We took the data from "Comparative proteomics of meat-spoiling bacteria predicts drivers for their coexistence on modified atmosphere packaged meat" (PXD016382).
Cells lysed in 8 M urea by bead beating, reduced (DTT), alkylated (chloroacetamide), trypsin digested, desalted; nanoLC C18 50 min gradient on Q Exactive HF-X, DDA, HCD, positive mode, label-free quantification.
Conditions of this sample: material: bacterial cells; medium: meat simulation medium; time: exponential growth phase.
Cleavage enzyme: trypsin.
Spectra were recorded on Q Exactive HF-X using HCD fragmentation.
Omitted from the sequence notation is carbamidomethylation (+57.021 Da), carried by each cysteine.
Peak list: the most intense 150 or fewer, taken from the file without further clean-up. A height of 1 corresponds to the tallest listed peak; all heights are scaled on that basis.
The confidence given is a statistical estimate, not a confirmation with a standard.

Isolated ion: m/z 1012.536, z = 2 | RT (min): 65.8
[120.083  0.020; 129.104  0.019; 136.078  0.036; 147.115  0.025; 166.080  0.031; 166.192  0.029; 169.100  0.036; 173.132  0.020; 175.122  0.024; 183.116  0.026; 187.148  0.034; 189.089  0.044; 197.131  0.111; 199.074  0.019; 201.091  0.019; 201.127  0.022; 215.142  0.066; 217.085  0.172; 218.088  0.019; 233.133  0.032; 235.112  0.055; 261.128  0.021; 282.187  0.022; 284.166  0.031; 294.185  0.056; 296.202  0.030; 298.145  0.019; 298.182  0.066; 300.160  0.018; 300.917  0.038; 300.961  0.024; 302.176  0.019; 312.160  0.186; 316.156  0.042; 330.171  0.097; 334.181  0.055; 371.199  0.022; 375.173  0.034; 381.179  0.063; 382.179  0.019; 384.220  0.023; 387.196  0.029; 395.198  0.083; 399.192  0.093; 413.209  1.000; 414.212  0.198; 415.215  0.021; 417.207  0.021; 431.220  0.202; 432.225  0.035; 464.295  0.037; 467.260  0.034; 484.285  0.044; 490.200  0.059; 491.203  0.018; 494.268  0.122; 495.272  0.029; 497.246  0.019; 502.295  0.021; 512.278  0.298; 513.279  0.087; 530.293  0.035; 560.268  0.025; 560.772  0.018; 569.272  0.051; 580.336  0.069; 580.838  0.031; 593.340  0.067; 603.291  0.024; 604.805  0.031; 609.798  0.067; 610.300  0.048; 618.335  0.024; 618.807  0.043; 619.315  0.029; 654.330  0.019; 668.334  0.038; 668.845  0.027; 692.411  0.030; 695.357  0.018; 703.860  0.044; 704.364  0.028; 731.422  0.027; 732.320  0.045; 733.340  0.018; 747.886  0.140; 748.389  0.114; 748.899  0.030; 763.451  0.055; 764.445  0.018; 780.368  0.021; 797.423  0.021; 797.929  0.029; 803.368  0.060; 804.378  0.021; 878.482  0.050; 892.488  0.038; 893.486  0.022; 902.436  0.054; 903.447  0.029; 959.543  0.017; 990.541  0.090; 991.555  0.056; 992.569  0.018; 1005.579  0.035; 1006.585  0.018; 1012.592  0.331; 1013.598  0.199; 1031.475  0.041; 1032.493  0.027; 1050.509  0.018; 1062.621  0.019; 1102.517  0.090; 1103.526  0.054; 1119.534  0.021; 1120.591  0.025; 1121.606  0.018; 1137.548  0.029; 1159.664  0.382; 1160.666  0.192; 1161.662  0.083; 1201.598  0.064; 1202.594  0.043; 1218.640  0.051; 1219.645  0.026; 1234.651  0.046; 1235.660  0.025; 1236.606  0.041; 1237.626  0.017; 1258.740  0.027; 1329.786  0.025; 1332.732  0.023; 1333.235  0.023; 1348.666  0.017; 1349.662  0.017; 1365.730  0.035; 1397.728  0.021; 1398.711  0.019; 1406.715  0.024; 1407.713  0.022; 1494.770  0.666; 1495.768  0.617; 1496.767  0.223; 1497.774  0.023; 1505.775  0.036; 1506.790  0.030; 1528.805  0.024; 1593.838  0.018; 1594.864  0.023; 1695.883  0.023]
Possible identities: {"DTITVPYNDLEAVEAVFK": "fairly confident"}
PTMs: none
Elemental formula: C92H142N20O31
Calculated mass: 2023.0150 Da
Explained intensity: 56%
Cleavages seen: 15 of 17
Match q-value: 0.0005
From protein: Glutamate-1-semialdehyde 2,1-aminomutase (hemL, A0A1D2KDS5)
Neutral mass: 2023.057 Da
Residues the ladder does not order: D1-T2, A15-V16
Peaks accounted for:
ion	m/z
immonium F	120.083
y(1)-H2O	129.104
immonium Y	136.078
y(1)	147.115
int(TV-CO)	173.132
int(TV-H2O)	183.116
int(TI-CO)	187.148
a(2)	189.089
int(VP)	197.131
b(2)-H2O	199.074
int(EA)	201.091
int(TV)	201.127
int(TI)	215.142
b(2)	217.085
b(2) isotope	218.088
int(PY-CO)	233.133
int(PY)	261.128
y(2)	294.185
int(TVP)	298.182
int(EAV)	300.160
a(3)	302.176
b(3)-H2O	312.160
b(3)	330.171
int(AVEA)	371.199
int(PYN)	375.173
b(4)-H2O	413.209
b(4)-H2O isotope	414.212
b(4)-H2O 2nd isotope	415.215
b(4)	431.220
b(4) isotope	432.225
y(4)	464.295
int(PYND)	490.200
int(PYND) isotope	491.203
a(5)	502.295
b(5)-H2O	512.278
b(5)-H2O isotope	513.279
b(5)	530.293
y(5)	593.340
int(PYNDL)	603.291
y(6)	692.411
y(13)(2+)	747.886
y(13)(2+) isotope	748.389
y(7)	763.451
y(14)(2+)	797.423
y(14)(2+) isotope	797.929
y(8)	892.488
y(8) isotope	893.486
y(9)	1005.579
y(9) isotope	1006.585
y(10)	1120.591
y(11)	1234.651
y(11) isotope	1235.660
y(12)	1397.728
y(13)	1494.770
y(13) isotope	1495.768
y(13) 2nd isotope	1496.767
y(13) 3rd isotope	1497.774
y(14)	1593.838